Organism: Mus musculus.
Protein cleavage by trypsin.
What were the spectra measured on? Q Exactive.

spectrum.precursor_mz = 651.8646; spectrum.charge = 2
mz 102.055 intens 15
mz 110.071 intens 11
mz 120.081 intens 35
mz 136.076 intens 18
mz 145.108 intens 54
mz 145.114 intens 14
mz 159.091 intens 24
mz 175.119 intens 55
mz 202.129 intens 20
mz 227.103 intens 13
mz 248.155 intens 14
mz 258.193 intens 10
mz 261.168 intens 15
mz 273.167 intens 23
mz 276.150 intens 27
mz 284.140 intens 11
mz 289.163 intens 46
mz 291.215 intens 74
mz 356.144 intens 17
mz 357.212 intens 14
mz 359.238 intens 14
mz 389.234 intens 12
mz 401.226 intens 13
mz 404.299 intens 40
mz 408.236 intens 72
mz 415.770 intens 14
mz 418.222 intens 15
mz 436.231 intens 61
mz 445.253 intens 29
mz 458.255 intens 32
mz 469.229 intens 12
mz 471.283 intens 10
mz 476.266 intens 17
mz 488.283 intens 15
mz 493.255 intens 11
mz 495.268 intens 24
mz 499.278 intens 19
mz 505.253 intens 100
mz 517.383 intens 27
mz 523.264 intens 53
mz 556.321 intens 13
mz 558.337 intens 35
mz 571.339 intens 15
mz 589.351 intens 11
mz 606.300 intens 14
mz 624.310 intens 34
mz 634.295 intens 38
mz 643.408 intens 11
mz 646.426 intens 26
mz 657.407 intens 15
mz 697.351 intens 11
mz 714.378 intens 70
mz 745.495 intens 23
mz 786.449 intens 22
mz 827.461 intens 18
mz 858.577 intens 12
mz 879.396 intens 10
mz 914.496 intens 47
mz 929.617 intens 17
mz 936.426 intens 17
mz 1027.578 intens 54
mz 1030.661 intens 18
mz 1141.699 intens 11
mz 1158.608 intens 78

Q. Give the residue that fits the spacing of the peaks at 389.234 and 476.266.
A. The match is serine (S): gap 87.032, residue mass 87.032.

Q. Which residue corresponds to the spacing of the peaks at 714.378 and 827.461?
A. Here the gap is 113.083, a match for leucine or isoleucine (L/I) with its residue mass of 113.084.

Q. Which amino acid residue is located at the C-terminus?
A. R, arginine.

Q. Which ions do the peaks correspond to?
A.
imm E	102.055
cleaved tag	145.108
y1	175.119
a1	248.155
b1	276.150
internal PEE	356.144
y3	359.238
b2	389.234
b3-H2O	458.255
internal LPEE	469.229
b3	476.266
y4	488.283
b4-H2O	571.339
b4	589.351
y6-NH3	697.351
y6	714.378
y7	827.461
y8	914.496
y9	1027.578

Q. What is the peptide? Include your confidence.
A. [iTRAQ4plex]-MLSLPEELAR (almost certain)

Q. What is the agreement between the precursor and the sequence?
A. The theoretical m/z is 651.8640, which gives an error of +0.9 ppm.

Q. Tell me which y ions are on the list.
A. y1, y3, y4, y6, y7, y8 and y9.

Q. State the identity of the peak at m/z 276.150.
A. The signal at m/z 276.150 is annotated b1: the first residue (M), charge 1+.

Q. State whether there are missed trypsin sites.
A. It has none.